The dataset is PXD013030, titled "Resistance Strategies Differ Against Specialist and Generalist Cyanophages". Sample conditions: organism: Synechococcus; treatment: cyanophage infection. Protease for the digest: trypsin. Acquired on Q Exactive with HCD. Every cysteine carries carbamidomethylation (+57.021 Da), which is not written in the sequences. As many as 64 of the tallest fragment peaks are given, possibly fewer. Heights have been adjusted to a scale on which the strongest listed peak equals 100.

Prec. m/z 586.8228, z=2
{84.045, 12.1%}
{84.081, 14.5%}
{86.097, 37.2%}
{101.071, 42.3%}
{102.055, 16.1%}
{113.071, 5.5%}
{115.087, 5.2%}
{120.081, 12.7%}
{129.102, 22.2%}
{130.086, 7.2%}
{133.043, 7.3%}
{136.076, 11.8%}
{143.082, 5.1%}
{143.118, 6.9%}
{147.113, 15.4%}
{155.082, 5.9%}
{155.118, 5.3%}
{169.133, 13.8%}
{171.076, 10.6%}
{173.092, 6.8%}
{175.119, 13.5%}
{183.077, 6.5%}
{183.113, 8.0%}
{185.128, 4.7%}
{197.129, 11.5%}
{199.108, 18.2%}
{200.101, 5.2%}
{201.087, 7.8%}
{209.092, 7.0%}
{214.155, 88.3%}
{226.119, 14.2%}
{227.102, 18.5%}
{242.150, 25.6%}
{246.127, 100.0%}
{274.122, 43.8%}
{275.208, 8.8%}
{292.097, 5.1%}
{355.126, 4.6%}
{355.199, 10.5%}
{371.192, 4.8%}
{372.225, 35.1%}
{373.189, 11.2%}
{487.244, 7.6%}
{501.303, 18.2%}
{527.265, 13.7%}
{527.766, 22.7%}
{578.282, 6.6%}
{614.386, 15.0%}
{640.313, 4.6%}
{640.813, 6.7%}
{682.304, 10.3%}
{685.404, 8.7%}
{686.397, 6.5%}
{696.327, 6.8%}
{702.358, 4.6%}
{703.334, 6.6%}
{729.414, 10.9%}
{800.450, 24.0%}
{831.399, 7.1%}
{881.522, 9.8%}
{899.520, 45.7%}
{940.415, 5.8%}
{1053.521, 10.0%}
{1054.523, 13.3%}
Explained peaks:
- y1, 147.113
- y2, 275.208
- y4, 501.303
- y5, 614.386
- y6, 729.414
- y7, 800.450
- y8, 899.520
- b2, 274.122
- b3, 373.189
- y1-H2O, 129.102
- y1-NH3, 130.086
- a1, 133.043
- a2, 246.127
- internal-PEK, 355.199
- imm E-H2O, 84.045
- imm K-NH3, 84.081
- imm L/I, 86.097
- imm E, 102.055
Peptide candidates:
1. CIVADLPEKK	99%
Modified residues: only the fixed ones | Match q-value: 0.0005 | Termini: one end was not made by the enzyme